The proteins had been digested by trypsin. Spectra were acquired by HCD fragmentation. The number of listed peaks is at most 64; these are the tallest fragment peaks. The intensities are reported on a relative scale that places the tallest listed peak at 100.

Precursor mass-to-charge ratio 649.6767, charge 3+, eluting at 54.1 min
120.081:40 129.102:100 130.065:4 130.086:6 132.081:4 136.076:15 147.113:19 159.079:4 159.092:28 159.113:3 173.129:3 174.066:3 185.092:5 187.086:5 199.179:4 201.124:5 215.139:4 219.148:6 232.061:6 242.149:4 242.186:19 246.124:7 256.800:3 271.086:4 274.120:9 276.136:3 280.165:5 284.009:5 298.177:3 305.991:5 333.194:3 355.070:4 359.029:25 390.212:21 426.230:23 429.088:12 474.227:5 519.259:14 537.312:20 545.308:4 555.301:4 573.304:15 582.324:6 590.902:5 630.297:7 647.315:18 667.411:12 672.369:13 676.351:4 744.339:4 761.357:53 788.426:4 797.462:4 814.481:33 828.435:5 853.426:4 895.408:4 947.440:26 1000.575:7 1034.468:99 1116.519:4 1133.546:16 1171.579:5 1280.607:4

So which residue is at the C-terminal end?
K, that is, lysine.

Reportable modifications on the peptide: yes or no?
No.

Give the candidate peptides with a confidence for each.
LKPSLQFVSWNQEGWK
Probability correct: 99%

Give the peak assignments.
{"147.113": "y1", "333.194": "y2", "390.212": "y3", "519.259": "y4", "647.315": "y5", "761.357": "y6", "947.440": "y7", "474.227": "y7++", "1034.468": "y8", "1133.546": "y9", "1280.607": "y10", "853.426": "y14++", "242.186": "b2", "667.411": "b6", "814.481": "b7", "1000.575": "b9", "129.102": "y1-H2O", "130.086": "y1-NH3", "630.297": "y5-NH3", "744.339": "y6-NH3", "1116.519": "y9-NH3", "797.462": "b7-NH3", "173.129": "internal-SL-CO", "185.092": "internal-PS", "201.124": "internal-SL", "242.149": "internal-LQ", "246.124": "internal-SW-CO", "274.120": "internal-SW", "276.136": "internal-QF", "280.165": "internal-PSL-H2O", "298.177": "internal-PSL", "573.304": "internal-PSLQF", "672.369": "internal-PSLQFV", "120.081": "imm(F)", "159.092": "imm(W)"}

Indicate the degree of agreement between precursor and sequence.
The m/z calculates to 649.6756, so the error is +1.7 ppm.